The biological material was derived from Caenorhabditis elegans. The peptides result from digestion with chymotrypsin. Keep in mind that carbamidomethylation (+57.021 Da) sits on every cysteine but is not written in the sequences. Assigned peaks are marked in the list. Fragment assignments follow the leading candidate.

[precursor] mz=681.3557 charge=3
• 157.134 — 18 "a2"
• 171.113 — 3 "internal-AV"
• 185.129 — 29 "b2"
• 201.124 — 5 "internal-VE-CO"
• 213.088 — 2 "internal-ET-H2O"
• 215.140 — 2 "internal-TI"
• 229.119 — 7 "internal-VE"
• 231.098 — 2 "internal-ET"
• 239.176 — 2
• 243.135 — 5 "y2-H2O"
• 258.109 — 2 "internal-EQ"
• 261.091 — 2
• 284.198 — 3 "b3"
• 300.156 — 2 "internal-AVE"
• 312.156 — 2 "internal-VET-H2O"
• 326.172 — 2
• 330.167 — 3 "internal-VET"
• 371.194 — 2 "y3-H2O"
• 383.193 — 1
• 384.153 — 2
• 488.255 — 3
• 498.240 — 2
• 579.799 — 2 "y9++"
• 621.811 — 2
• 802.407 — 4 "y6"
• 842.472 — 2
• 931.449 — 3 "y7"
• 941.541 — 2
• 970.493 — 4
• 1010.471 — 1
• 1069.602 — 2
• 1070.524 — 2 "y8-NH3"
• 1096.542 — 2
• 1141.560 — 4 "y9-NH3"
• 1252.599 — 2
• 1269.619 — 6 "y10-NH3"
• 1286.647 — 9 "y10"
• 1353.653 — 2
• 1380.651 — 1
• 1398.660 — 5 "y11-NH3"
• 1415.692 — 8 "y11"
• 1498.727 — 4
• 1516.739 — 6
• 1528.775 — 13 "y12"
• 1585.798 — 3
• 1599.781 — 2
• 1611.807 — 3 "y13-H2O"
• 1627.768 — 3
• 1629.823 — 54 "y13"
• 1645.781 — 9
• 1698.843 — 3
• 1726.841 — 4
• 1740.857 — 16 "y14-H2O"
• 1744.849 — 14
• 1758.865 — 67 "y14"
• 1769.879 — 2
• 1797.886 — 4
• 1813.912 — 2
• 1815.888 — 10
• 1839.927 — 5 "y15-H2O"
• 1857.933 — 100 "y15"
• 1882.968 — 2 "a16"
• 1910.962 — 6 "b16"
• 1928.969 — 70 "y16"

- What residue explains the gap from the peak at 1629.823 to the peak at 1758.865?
  Delta = 129.042; match: glutamate (E) (residue mass 129.043).

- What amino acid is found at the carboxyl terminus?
  Leucine or isoleucine, L/I.

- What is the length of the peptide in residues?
  17 residues long.

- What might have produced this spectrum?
  IAVETIEQAREREQQEL
Assignment confidence: almost certain

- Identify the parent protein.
  26S proteasome non-ATPase regulatory subunit 3 (rpn-3, Q04908), residues 474 to 490.

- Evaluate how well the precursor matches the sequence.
  Theoretical m/z 681.3553; mass error +0.6 ppm.